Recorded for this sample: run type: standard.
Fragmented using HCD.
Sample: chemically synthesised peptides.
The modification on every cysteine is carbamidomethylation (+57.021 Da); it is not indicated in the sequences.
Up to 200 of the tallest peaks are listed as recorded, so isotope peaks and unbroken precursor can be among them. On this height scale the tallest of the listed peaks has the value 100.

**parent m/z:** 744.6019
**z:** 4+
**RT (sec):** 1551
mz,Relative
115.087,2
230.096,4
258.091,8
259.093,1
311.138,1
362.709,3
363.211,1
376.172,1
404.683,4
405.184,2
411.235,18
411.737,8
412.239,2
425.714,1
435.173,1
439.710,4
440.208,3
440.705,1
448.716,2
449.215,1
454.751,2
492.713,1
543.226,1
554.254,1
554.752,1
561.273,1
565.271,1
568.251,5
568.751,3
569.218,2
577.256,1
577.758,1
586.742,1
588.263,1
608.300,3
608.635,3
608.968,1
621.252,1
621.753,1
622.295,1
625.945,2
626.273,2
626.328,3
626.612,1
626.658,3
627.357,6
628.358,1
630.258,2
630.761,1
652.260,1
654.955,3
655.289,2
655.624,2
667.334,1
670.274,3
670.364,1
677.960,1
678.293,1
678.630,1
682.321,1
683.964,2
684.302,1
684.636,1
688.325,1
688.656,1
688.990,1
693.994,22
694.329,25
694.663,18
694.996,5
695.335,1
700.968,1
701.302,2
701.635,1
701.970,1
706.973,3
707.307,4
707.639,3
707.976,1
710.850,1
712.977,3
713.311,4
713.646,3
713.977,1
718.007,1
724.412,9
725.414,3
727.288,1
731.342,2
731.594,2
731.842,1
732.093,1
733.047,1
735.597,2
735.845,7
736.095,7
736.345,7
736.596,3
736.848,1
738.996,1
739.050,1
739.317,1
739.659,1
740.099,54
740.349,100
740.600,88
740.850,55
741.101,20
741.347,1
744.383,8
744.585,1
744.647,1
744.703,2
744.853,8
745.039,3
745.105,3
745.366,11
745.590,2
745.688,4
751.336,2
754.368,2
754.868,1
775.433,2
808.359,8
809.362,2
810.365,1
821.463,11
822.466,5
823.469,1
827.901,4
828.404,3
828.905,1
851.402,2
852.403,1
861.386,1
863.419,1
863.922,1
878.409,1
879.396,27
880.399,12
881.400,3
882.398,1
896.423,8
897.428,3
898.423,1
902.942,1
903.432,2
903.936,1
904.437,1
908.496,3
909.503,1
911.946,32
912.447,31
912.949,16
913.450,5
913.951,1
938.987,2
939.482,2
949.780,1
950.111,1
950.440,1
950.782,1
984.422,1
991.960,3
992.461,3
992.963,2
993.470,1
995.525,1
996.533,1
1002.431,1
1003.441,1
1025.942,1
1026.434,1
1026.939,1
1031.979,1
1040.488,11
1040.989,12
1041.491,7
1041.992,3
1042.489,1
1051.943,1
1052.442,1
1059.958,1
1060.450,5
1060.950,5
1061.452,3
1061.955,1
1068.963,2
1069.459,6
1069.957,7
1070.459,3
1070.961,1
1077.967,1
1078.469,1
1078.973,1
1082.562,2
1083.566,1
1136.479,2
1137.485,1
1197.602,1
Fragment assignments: y5 at 627.357, y6 at 724.412, y6 2+ at 362.709, y7 at 821.463, y7 2+ at 411.235, y8 at 908.496, y8 2+ at 454.751, y9 at 995.525, y10 at 1082.562, y12 2+ at 667.334, y13 2+ at 710.850, y14 2+ at 754.368, y15 2+ at 827.901, y16 2+ at 863.419, y17 2+ at 911.946, y17 3+ at 608.300, y18 2+ at 991.960, y19 2+ at 1040.488, y19 3+ at 693.994, y26 4+ at 688.325, y27 3+ at 949.780, b9 at 896.423, b9 2+ at 448.716, b11 2+ at 577.256, b21 2+ at 1077.967, b22 3+ at 751.336, y17-H2O 2+ at 902.942, y17-NH3 2+ at 903.432, y19-NH3 2+ at 1031.979, b5-NH3 at 565.271, b6-NH3 at 622.295, b7-NH3 2+ at 376.172, b8-NH3 at 808.359, b8-NH3 2+ at 404.683, b9-H2O at 878.409, b9-NH3 at 879.396, b9-H2O 2+ at 439.710, b11-NH3 at 1136.479, b11-H2O 2+ at 568.251, b20-NH3 2+ at 1025.942, b21-H2O 2+ at 1068.963, b21-NH3 2+ at 1069.459, precursor-H2O 4+ at 740.099, precursor-NH3 4+ at 740.349, precursor 3+ at 992.461, PC-CO internal at 230.096, PC internal at 258.091, PC internal 13C at 259.093, y6 2+ 13C at 363.211, b8-NH3 2+ 13C at 405.184, y7 2+ 13C at 411.737, y7 2+ 13C2 at 412.239, b9-H2O 2+ 13C at 440.208, b9-H2O 2+ 13C2 at 440.705, b9 2+ 13C at 449.215, b11-H2O 2+ 13C at 568.751, b11 2+ 13C at 577.758, y17 3+ 13C at 608.635, y17 3+ 13C2 at 608.968, y5 13C at 628.358, y19 3+ 13C at 694.329, y19 3+ 13C2 at 694.663, y19 3+ 13C3 at 694.996, y6 13C at 725.414, precursor-NH3 4+ 13C at 740.600, precursor-NH3 4+ 13C2 at 740.850, precursor-NH3 4+ 13C3 at 741.101, y14 2+ 13C at 754.868, b8-NH3 13C at 809.362, b8-NH3 13C2 at 810.365, y7 13C at 822.466, y7 13C2 at 823.469, y15 2+ 13C at 828.404, y15 2+ 13C2 at 828.905, y16 2+ 13C at 863.922, b9-NH3 13C at 880.399, b9-NH3 13C2 at 881.400, b9-NH3 13C3 at 882.398, b9 13C at 897.428, b9 13C2 at 898.423, y17-NH3 2+ 13C at 903.936, y17-NH3 2+ 13C2 at 904.437, y8 13C at 909.503, y17 2+ 13C at 912.447, y17 2+ 13C2 at 912.949, y17 2+ 13C3 at 913.450, y27 3+ 13C at 950.111, y27 3+ 13C2 at 950.440, y27 3+ 13C3 at 950.782, y9 13C at 996.533, b20-NH3 2+ 13C at 1026.434, b20-NH3 2+ 13C2 at 1026.939, y19 2+ 13C at 1040.989, y19 2+ 13C2 at 1041.491, y19 2+ 13C3 at 1041.992, b21-NH3 2+ 13C at 1069.957, b21-NH3 2+ 13C2 at 1070.459, b21-NH3 2+ 13C3 at 1070.961, b21 2+ 13C at 1078.469, b21 2+ 13C2 at 1078.973, y10 13C at 1083.566, b11-NH3 13C at 1137.485
First choice: QPERAGEGAPCPAFSSHNSSSPPPLQNR (highly likely)
Mods: only the fixed ones; Error: +1.5 ppm; Backbone bonds with an ion: 16 of 27; Measured neutral mass: 2974.378 Da